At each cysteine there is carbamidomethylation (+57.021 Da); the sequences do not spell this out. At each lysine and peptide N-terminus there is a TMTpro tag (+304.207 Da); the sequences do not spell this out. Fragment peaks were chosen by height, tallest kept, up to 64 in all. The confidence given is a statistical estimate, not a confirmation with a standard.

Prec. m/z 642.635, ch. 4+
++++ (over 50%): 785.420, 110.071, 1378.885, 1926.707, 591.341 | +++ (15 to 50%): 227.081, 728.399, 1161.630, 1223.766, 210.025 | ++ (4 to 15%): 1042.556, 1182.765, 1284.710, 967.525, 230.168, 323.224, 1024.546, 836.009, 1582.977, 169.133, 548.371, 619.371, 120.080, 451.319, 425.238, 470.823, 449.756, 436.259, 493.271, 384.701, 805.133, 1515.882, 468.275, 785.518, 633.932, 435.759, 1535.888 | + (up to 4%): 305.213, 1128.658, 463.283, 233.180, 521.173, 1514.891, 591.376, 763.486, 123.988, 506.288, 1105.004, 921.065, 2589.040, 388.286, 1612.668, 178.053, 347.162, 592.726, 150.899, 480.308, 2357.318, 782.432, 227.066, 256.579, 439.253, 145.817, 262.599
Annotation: 451.319 is y1+ +K; 470.823 is y3++ +GK; 1182.765 is y5+ +LE; 1378.885 is y7+ +PV; 763.486 is y8++ +F; 1582.977 is y9+ +G; 463.283 is b2+ +SA; 591.341 is b3+ +Q; 728.399 is b4+ +H; 785.420 is b5+ +G; 449.756 is b6++ +I; 493.271 is b7++ +S; 1042.556 is b8+ +G; 384.701 is b5-NH3++; 967.525 is b7-H2O+; 1024.546 is b8-H2O+; 439.253 is int. PVLE; 619.371 is int. EGK; 110.071 is Imm-H; 120.080 is Imm-F; 305.213 is intact tag
Top candidate: SAQHGISGFPVLEGKK, confident, 99%
Mods: only the fixed ones
Cleavages seen: 11 of 15
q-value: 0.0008
Peptide ends: one end was not made by the enzyme

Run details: The enzyme used for digestion was trypsin. Spectra were acquired on Orbitrap Exploris 480. Fragments with a clear isotope pattern were recalculated as singly charged ions.